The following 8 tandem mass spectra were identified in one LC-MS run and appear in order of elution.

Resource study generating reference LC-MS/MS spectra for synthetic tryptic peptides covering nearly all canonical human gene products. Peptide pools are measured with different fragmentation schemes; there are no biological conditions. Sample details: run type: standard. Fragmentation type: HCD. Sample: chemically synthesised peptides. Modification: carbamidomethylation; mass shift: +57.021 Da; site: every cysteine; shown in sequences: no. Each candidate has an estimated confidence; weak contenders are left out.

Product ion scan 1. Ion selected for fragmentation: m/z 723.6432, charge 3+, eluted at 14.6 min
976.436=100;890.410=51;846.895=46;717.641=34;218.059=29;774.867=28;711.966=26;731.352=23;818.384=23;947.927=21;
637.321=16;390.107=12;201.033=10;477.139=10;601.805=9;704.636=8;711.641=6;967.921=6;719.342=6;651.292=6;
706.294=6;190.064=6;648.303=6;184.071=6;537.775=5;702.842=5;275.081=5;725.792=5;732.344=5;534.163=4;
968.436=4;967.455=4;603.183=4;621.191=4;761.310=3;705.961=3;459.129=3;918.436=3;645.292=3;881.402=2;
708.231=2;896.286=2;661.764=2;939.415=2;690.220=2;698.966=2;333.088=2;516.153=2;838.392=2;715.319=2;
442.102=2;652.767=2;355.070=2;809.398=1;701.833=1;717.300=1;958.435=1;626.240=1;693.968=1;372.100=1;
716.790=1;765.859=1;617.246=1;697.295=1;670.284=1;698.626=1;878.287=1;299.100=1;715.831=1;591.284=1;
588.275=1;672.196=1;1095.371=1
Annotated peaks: a2 at 190.064, b2 at 218.059, b3 at 275.081, internal CGD at 333.088, b4-H2O at 372.100, b4 at 390.107, b5-H2O at 459.129, b5 at 477.139, b6-H2O at 516.153, b6 at 534.163, y10 2+ at 537.775, y5 at 591.284, y11 2+ at 601.805, b7-H2O at 603.183, b13-H2O 2+ at 617.246, b7 at 621.191, b13 2+ at 626.240, y12 2+ at 637.321, y6 at 648.303, y20 3+ at 651.292, b14 2+ at 661.764, b8-H2O at 690.220, y13 2+ at 702.842, y21 3+ at 704.636, b8 at 708.231, b15-H2O 2+ at 716.790, p-H2O 3+ at 717.641, y7 at 719.342, b15 2+ at 725.792, y14 2+ at 731.352, b16 2+ at 761.310, y15-H2O 2+ at 765.859, y15 2+ at 774.867, y16 2+ at 818.384, y17 2+ at 846.895, y18-H2O 2+ at 881.402, y18 2+ at 890.410, b10 at 896.286, y9 at 918.436, y19-NH3 2+ at 939.415, y19 2+ at 947.927, y20-NH3 2+ at 967.921, y20 2+ at 976.436
Interpretation: GCGDSGSSGMAQRAQAGSNQSR
Assignment confidence: firm, 99%
Elemental formula: C79H133N33O35S2

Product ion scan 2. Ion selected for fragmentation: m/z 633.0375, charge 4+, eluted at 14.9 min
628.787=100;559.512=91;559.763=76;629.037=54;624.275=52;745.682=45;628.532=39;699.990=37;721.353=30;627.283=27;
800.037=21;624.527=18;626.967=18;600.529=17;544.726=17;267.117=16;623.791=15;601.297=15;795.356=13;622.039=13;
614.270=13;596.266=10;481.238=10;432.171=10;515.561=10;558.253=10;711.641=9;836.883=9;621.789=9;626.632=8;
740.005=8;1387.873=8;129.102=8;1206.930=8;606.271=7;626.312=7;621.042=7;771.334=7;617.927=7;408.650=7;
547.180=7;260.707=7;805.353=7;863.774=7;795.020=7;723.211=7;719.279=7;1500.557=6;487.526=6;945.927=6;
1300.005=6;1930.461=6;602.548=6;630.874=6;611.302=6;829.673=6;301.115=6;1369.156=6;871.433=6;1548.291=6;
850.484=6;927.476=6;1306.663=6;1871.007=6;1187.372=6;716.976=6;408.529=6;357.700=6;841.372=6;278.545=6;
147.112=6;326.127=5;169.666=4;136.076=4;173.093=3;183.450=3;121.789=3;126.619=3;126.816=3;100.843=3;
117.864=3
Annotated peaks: y1-H2O at 129.102, imm Y at 136.076, y1 at 147.112, a2 at 267.117, b6 2+ at 408.650, b3 at 432.171, y13 3+ at 481.238, b9 2+ at 544.726, y20 4+ at 559.512, y20 4+ 13C at 559.763, p-H2O 4+ at 628.532, p-NH3 4+ at 628.787, p-NH3 4+ 13C at 629.037, y19 3+ at 699.990, b19 3+ at 716.976, y13 2+ at 721.353, y20 3+ at 745.682, b20 3+ at 771.334, b21 3+ at 795.020, b21 3+ 13C at 795.356, y21 3+ at 800.037, y7-NH3 at 841.372
Interpretation: MYHCHSGSKPTEKGANEYAYAK
Assignment confidence: good, 90%
Elemental formula: C109H161N31O35S2

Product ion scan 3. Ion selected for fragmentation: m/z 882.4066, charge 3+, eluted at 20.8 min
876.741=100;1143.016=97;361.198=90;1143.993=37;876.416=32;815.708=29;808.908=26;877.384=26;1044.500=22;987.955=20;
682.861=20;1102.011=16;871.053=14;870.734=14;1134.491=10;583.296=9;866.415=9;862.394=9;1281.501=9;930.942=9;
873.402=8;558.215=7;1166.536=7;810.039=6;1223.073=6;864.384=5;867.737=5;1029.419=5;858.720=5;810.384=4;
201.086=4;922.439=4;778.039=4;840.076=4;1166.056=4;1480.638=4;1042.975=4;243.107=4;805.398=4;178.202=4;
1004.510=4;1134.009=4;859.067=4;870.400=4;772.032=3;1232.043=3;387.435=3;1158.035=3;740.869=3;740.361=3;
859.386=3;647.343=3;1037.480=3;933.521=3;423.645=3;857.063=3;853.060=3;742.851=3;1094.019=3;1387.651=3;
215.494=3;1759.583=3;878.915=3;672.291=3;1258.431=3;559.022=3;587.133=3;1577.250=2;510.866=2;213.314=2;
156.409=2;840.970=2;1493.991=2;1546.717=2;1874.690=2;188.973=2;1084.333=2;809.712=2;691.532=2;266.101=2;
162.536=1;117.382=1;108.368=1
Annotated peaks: b2 at 201.086, internal NQ at 243.107, y2 at 361.198, b5 at 558.215, y9 2+ at 583.296, y10 2+ at 647.343, y11 2+ at 682.861, y13 2+ at 808.908, y20 3+ at 815.708, y14 2+ at 866.415, p-H2O 3+ at 876.416, p-NH3 3+ at 876.741, y15-NH3 2+ at 922.439, y15 2+ at 930.942, y16 2+ at 987.955, b9 at 1029.419, y17 2+ at 1044.500, y18 2+ at 1102.011, b20-H2O 2+ at 1134.009, b20-NH3 2+ at 1134.491, b20 2+ at 1143.016, y19 2+ at 1166.056, y20 2+ at 1223.073, b11 at 1281.501, b13 at 1480.638
Interpretation: AENQDLNEDHDAKPRQPNPDWR
Assignment confidence: firm, 99%
Elemental formula: C110H165N37O40

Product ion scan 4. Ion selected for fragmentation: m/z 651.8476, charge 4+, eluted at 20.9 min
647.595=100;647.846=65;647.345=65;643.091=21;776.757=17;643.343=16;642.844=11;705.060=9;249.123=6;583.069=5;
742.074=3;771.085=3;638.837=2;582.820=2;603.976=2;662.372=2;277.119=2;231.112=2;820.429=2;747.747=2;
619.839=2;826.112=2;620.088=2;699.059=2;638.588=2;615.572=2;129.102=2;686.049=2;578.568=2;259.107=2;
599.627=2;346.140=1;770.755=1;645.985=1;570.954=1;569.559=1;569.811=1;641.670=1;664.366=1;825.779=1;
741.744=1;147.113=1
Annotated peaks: y1-H2O at 129.102, y1 at 147.113, a2 at 249.123, b2-H2O at 259.107, b2 at 277.119, b3-H2O at 346.140, y20 4+ at 582.820, y20 4+ 13C at 583.069, p-H2O 4+ at 647.345, p-NH3 4+ at 647.595, p-NH3 4+ 13C at 647.846, y16 3+ at 662.372, y5 at 664.366, y17 3+ at 686.049, y18 3+ at 705.060, y19 3+ at 747.747, y20 3+ at 776.757, y21 3+ at 825.779, y21 3+ 13C at 826.112
Interpretation: EFSQGAHLQTHQKVHVIEKPYK
Assignment confidence: good, 90%
Elemental formula: C118H182N34O33

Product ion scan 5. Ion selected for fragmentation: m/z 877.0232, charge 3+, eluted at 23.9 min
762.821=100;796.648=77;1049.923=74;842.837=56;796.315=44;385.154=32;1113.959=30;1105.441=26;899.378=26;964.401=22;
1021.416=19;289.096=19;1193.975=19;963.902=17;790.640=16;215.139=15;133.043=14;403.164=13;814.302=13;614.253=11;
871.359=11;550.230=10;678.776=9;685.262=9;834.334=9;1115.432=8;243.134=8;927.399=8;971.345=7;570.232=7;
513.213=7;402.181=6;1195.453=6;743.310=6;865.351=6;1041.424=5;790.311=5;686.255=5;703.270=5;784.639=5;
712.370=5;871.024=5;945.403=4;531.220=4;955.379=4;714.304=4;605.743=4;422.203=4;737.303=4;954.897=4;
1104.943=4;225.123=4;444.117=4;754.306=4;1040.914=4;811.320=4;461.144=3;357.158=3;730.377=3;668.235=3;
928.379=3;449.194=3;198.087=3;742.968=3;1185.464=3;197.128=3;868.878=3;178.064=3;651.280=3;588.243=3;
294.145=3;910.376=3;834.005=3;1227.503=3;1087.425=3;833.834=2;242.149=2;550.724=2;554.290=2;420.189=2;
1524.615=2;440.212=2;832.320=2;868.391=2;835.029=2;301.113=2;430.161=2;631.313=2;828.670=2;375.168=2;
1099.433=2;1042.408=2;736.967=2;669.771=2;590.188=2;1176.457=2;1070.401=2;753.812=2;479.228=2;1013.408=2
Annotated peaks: imm C(cam) at 133.043, a2 at 215.139, b2-H2O at 225.123, b2 at 243.134, internal CQ at 289.096, internal QGD at 301.113, a3 at 375.168, b3-H2O at 385.154, internal LCQ at 402.181, b3 at 403.164, y4 at 449.194, internal CQGD at 461.144, b4-H2O at 513.213, b4 at 531.220, y5 at 550.230, internal PAEQK at 554.290, b5-H2O at 570.232, b5 at 588.243, y10-NH3 2+ at 605.743, y10 2+ at 614.253, y6 at 651.280, y11-H2O 2+ at 669.771, y11 2+ at 678.776, b6-H2O at 685.262, b6-NH3 at 686.255, b6 at 703.270, y12 2+ at 714.304, y19 3+ at 742.968, y13-H2O 2+ at 753.812, y13-NH3 2+ at 754.306, y13 2+ at 762.821, y20 3+ at 796.315, y20 3+ 13C at 796.648, y7 at 811.320, b7-H2O at 814.302, b7 at 832.320, y14-H2O 2+ at 833.834, y21 3+ at 834.005, y14-NH3 2+ at 834.334, y14 2+ at 842.837, p-H2O 3+ at 871.024, p-NH3 3+ at 871.359, y15 2+ at 899.378, b8-H2O at 927.399, b8-NH3 at 928.379, b8 at 945.403, y16-H2O 2+ at 954.897, y16-NH3 2+ at 955.379, y16 2+ at 963.902, y16 2+ 13C at 964.401, y8 at 971.345, y17 2+ at 1021.416, y18-H2O 2+ at 1040.914, y18-NH3 2+ at 1041.424, y18 2+ at 1049.923, b9-H2O at 1087.425, y9 at 1099.433, y19-H2O 2+ at 1104.943, b9 at 1105.441, y19 2+ at 1113.959, b10-NH3 at 1185.464, y20 2+ at 1193.975, y10 at 1227.503, y13 at 1524.615
Interpretation: ELCQGDELCPAEQKCCTTGCGR
Assignment confidence: firm, 99%
Elemental formula: C100H165N33O40S5

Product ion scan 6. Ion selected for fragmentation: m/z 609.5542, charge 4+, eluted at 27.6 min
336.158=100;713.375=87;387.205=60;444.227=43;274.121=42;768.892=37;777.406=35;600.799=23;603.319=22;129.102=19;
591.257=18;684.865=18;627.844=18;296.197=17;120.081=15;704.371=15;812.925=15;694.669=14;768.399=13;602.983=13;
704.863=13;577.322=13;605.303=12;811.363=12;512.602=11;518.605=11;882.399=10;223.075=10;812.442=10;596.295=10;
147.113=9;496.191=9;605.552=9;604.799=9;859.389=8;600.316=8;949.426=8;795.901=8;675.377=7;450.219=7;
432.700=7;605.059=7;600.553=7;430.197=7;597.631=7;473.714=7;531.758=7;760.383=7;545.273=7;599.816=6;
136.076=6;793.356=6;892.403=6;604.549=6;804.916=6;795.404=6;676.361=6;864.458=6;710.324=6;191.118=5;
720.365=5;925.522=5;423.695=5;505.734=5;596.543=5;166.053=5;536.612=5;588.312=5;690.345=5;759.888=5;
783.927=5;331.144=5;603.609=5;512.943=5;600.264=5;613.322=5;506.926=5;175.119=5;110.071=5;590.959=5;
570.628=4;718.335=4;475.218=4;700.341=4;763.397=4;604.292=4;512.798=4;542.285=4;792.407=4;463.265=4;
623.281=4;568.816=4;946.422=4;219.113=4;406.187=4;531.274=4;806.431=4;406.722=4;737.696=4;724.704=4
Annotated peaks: imm H at 110.071, imm F at 120.081, y1 at 175.119, b7 2+ at 406.187, y7 2+ at 406.722, b8-H2O 2+ at 432.700, y8 2+ at 463.265, b9 2+ at 505.734, y9 2+ at 512.798, y14 3+ at 518.605, y15 3+ at 542.285, y10 2+ at 577.322, p-H2O 4+ at 605.059, p-NH3 4+ at 605.303, p-NH3 4+ 13C at 605.552, b5 at 623.281, y11 2+ at 627.844, y6 at 675.377, y12 2+ at 684.865, y13-H2O 2+ at 704.371, y13-NH3 2+ at 704.863, b6 at 710.324, y13 2+ at 713.375, y14-H2O 2+ at 768.399, y14-NH3 2+ at 768.892, y14 2+ at 777.406, b7-H2O at 793.356, y7-NH3 at 795.404, b7 at 811.363, y7 at 812.442, y15 2+ at 812.925, b8 at 882.399, y8 at 925.522
Interpretation: MKEFSSTAQGNTEVIHTGTLQR
Assignment confidence: firm, 99%
Elemental formula: C102H167N31O36S

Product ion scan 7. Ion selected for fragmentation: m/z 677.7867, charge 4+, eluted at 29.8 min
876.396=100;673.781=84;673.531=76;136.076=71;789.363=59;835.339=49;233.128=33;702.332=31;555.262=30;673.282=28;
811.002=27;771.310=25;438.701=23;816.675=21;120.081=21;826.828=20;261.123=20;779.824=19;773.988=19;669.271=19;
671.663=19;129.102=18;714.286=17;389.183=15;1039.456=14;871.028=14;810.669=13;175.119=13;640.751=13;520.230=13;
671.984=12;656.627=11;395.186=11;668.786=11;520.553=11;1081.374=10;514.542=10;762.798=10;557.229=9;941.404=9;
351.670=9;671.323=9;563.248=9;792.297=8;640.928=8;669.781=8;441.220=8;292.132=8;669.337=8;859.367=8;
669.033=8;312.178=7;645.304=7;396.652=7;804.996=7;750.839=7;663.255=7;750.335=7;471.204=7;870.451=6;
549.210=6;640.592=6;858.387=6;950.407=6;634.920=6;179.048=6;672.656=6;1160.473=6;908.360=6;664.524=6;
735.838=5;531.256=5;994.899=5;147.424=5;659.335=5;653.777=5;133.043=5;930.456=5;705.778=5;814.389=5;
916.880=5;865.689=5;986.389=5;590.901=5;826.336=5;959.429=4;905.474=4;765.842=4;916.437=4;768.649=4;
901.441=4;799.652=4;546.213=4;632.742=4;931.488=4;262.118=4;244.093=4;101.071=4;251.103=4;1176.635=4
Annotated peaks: imm Q at 101.071, imm F at 120.081, imm C(cam) at 133.043, imm Y at 136.076, y1 at 175.119, a2 at 233.128, internal NE at 244.093, internal YS at 251.103, b2 at 261.123, internal FN at 262.118, internal YQ at 292.132, y2 at 312.178, y5 2+ at 351.670, b3 at 389.183, y6 2+ at 395.186, y7 2+ at 438.701, y3 at 441.220, y8 2+ at 520.230, b4 at 549.210, y4 at 555.262, b10 2+ at 640.751, b5 at 663.255, p-H2O 4+ at 673.282, p-NH3 4+ at 673.531, p-NH3 4+ 13C at 673.781, y5 at 702.332, b11-NH3 2+ at 705.778, b11 2+ at 714.286, y12 2+ at 750.335, y12 2+ 13C at 750.839, b12-NH3 2+ at 762.798, b12 2+ at 771.310, y18 3+ at 773.988, y6 at 789.363, b6 at 792.297, y13 2+ at 814.389, y19 3+ at 816.675, b13-H2O 2+ at 826.336, b13-NH3 2+ at 826.828, b13 2+ at 835.339, y7-H2O at 858.387, y7-NH3 at 859.367, y20 3+ at 871.028, y7 at 876.396, b14-NH3 2+ at 908.360, b14 2+ at 916.880, y15-NH3 2+ at 950.407, b16-H2O 2+ at 994.899, y8 at 1039.456, b8 at 1081.374, y18 2+ at 1160.473
Interpretation: PYQCNECEKAFNQYSSFNEHR
Assignment confidence: firm, 99%
Elemental formula: C115H162N34O39S2

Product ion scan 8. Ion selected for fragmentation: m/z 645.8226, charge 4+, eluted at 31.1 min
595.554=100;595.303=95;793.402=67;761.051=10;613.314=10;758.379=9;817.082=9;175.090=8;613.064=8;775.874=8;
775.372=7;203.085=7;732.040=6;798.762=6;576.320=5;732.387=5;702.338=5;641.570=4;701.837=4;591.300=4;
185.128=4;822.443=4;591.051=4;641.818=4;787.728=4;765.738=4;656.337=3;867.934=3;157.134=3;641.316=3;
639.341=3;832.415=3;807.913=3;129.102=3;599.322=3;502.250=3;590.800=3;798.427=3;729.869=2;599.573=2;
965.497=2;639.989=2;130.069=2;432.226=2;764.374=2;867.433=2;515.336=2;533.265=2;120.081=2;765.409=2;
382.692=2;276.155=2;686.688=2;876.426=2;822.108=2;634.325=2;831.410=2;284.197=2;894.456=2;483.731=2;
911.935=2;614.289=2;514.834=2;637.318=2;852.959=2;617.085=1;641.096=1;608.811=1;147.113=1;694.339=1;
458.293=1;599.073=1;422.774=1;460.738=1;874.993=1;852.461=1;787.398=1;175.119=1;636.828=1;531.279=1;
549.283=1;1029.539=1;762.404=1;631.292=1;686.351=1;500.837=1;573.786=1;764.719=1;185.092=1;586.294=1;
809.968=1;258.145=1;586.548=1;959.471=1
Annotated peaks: imm F at 120.081, a2 at 175.090, y1 at 175.119, b2 at 203.085, internal QVGF at 432.226, b9 2+ at 483.731, b10 2+ at 533.265, y9 2+ at 576.320, y20 4+ at 595.303, y20 4+ 13C at 595.554, y21 4+ at 613.064, y21 4+ 13C at 613.314, y16 3+ at 634.325, p-H2O 4+ at 641.316, p-NH3 4+ at 641.570, p-NH3 4+ 13C at 641.818, y10 2+ at 656.337, y17 3+ at 686.351, y17 3+ 13C at 686.688, y11 2+ at 729.869, y18 3+ at 732.040, y12 2+ at 758.379, y19 3+ at 761.051, y20 3+ at 793.402, y13 2+ at 807.913, y21 3+ at 817.082
Interpretation: MAPSHRASQVGFCPTPERPLWR
Assignment confidence: firm, 99%
Elemental formula: C113H174N36O30S2